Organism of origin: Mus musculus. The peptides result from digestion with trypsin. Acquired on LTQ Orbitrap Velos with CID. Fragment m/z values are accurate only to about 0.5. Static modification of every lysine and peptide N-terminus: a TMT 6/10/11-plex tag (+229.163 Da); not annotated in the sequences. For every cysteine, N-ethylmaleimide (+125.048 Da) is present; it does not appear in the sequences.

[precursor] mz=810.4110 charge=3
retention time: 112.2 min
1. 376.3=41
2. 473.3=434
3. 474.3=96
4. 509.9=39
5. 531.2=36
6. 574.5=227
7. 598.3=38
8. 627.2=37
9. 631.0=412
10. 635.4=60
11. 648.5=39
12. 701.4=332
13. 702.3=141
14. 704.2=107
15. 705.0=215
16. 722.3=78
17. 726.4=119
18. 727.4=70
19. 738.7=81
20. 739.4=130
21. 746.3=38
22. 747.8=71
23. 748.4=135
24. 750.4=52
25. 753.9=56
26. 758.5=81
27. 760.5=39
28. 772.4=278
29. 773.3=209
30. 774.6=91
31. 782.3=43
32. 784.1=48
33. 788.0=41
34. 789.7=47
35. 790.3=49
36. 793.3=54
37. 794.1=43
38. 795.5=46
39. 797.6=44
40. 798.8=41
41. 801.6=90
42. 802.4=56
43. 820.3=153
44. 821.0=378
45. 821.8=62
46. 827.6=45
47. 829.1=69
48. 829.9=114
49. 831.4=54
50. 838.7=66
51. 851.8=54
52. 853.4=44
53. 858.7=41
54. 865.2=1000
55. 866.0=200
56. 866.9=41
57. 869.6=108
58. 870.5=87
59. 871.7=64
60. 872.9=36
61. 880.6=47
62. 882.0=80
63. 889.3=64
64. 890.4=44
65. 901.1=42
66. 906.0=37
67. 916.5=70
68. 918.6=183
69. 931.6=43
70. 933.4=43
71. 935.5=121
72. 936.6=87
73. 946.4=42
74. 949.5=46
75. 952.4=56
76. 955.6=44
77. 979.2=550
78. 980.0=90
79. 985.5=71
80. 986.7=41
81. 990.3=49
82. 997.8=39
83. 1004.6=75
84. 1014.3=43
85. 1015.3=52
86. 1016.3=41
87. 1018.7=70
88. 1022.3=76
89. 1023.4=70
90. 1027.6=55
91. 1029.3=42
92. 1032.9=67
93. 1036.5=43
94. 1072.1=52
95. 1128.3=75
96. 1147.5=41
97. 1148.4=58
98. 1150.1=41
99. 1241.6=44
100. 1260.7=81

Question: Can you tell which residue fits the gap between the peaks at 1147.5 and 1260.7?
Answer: The spacing comes out at 113.2. That corresponds to leucine or isoleucine (L/I), residue mass 113.1.

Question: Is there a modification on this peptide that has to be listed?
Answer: Nope.

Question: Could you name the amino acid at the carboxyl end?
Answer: Lysine, K.

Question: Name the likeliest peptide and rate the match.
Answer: GDPQVYEELFSYACPK (prob. 0.99)

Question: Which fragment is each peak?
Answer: y1 (376.3) | y2 (473.3) | y3 (701.4) | y4 (772.4) | y5 (935.5) | b4 (627.2) | b5 (726.4) | b6 (889.3) | b8 (1147.5) | b8^2 (574.5) | b9 (1260.7) | b9^2 (631.0) | b10^2 (704.2) | b13^2 (865.2) | b14^2 (979.2) | y2 M+1 (474.3) | y3 M+1 (702.3) | b5 M+1 (727.4) | b6 M+1 (890.4) | y5 M+1 (936.6)

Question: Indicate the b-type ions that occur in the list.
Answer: b4, b5, b6, b8, b9, b10, b13 and b14.

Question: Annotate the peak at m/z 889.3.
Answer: m/z 889.3, ion b6, the first 6 residues (GDPQVY), charge 1+.

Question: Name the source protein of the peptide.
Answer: Eukaryotic translation initiation factor 3 subunit L (Eif3l, Q8QZY1), residues 404 to 419.

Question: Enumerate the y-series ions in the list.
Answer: y1, y2, y3, y4 and y5.